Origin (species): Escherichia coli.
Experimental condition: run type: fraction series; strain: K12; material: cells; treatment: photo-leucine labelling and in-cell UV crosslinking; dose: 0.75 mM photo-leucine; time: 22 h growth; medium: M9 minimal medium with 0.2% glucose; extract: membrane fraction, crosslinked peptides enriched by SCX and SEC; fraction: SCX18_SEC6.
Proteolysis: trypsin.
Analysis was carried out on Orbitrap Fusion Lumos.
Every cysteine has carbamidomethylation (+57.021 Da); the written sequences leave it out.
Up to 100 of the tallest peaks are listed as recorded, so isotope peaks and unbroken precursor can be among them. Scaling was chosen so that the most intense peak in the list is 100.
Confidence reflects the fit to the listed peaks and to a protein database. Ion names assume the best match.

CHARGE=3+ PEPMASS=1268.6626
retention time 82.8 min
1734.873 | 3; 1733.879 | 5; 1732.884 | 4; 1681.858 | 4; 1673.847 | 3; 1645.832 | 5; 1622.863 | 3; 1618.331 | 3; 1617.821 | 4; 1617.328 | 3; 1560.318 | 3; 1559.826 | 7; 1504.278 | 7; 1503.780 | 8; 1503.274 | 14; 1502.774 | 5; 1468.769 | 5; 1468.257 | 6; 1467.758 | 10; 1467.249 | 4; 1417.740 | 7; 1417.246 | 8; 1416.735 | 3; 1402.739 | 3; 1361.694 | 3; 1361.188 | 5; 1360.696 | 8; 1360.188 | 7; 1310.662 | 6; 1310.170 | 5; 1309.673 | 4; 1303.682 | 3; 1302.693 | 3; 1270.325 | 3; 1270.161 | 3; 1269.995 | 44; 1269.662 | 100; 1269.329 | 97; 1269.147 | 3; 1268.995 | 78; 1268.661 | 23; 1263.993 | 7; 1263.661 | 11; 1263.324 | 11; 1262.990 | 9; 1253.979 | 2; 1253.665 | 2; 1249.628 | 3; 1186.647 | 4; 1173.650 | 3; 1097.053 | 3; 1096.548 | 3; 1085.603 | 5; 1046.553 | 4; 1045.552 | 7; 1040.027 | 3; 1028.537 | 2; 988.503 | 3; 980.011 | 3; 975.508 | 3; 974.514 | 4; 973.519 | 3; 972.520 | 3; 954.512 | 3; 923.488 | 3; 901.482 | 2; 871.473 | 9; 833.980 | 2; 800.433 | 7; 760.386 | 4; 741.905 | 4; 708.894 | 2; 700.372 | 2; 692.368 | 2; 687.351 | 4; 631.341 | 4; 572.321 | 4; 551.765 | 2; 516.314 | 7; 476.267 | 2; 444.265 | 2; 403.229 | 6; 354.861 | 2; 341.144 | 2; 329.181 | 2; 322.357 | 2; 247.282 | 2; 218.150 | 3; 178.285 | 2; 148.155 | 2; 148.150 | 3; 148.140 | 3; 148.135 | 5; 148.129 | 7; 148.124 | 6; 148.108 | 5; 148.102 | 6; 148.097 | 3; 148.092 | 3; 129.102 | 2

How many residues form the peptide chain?
36 amino acid residues.

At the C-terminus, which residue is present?
K, that is, lysine.

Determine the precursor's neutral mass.
Neutral mass: 3802.966 Da; formula: (m/z − 1.00728) × 3.

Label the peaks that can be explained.
y2 +AK 218.150; y4 +GQ 403.229; y5 +L 516.314; y6 +D 631.341; y7 +E 760.386; y9 +TL 974.514; y10 +A 1045.552; y11 +K 1173.650; y12 +E 1302.693; y16 1732.884; y17(2+) +I 923.488; y25(2+) 1309.673; y26(2+) +T 1360.188; y27(2+) +L 1416.735; y28(2+) +T 1467.249; y29(2+) +A 1502.774; b4 444.265; b5 +Q 572.321; b6 +D 687.351; b7 +I 800.433; b8 +A 871.473; b9 +T 972.520; b10 +L 1085.603; b11 +T 1186.647; b19(2+) 980.011; y1-18 129.102; y3-17 329.181; y10-17 1028.537; b9-18 954.512; b14-18(2+) 692.368; b15-18(2+) 741.905; p-17(3+) 1262.990; p(3+) 1268.661; b9 iso1 973.519; y10 iso1 1046.553; p-17(3+) iso1 1263.324; p-17(3+) iso2 1263.661; p-17(3+) iso3 1263.993; p(3+) iso1 1268.995; p(3+) iso2 1269.329; p(3+) iso3 1269.662; y25(2+) iso1 1310.170; y25(2+) iso2 1310.662; y26(2+) iso1 1360.696; y26(2+) iso2 1361.188; y26(2+) iso3 1361.694; y27(2+) iso1 1417.246; y27(2+) iso2 1417.740; y28(2+) iso1 1467.758; y28(2+) iso2 1468.257; y28(2+) iso3 1468.769; y29(2+) iso1 1503.274; y29(2+) iso2 1503.780; y29(2+) iso3 1504.278; y16 iso1 1733.879; y16 iso2 1734.873

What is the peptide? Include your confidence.
KAMLQDIATLTGGTVISEEIGMELEKATLEDLGQAK
How sure: 0.99

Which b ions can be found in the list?
b4, b5, b6, b7, b8, b9, b10, b11 and b19.

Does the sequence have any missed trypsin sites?
The count is 2, after K1 and K26.